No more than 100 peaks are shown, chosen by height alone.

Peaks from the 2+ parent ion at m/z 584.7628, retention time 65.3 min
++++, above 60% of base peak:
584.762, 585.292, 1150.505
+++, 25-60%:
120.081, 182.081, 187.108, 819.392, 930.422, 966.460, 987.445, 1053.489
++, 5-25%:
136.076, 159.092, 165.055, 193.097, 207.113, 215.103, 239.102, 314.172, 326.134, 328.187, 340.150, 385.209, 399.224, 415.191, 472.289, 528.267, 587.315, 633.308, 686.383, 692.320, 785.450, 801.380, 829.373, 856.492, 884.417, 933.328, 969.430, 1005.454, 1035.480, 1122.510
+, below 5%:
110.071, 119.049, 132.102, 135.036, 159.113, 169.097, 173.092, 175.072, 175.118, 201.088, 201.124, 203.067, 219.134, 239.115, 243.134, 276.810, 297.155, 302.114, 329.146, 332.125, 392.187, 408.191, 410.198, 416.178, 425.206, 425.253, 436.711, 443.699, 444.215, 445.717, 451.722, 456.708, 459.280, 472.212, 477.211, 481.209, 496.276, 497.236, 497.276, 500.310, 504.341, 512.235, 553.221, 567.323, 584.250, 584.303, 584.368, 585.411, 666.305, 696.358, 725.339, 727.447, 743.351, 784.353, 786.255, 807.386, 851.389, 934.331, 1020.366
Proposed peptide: DSFWRHTGY - 99%
Modifications: none
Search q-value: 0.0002
From protein: Phospholipase B-like 1 (PLBD1, Q6P4A8)
Observed mass: 1167.511 Da
Stretches of unproven order: none
Ions assigned: 110.071 -> immonium H; 120.081 -> immonium F; 136.076 -> immonium Y; 159.092 -> immonium W; 175.072 -> a2; 182.081 -> y1; 203.067 -> b2; 239.102 -> y2; 239.115 -> int HT; 332.125 -> b3-18; 340.150 -> y3; 410.198 -> y6^2; 415.191 -> b6^2; 456.708 -> b7-18^2; 477.211 -> y4; 584.762 -> precursor^2; 633.308 -> y5; 692.320 -> b5; 801.380 -> y6-18; 819.392 -> y6; 829.373 -> b6; 930.422 -> b7; 966.460 -> y7; 969.430 -> b8-18; 987.445 -> b8; 1035.480 -> y8-18; 1053.489 -> y8
Probable second peptide in the scan: DVVAVVDPVTR/2 at m/z 585.33, with 175.118 -> y1; 215.103 -> b2; 314.172 -> b3; 385.209 -> b4; 472.289 -> y4; 587.315 -> y5; 686.383 -> y6; 785.450 -> y7; 856.492 -> y8

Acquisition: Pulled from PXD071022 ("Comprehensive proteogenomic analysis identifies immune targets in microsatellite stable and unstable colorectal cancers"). The sample under study is from Homo sapiens. HLA class I immunopeptidomics of primary colorectal tumours was combined with matched RNA-seq. The aim was to find tumour-associated and aberrantly expressed tumour-specific antigens, and to test whether microsatellite-stable tumours are antigen poor compared with microsatellite-unstable ones. Each tumour gave one immunoprecipitation, injected twice. The sample: material: primary tumor tissue (colon); clinical group: colorectal adenocarcinoma; extract: HLA class I peptides (W6/32 immunoprecipitation). Digestion protocol: none (no protease). MS used: Orbitrap Ascend.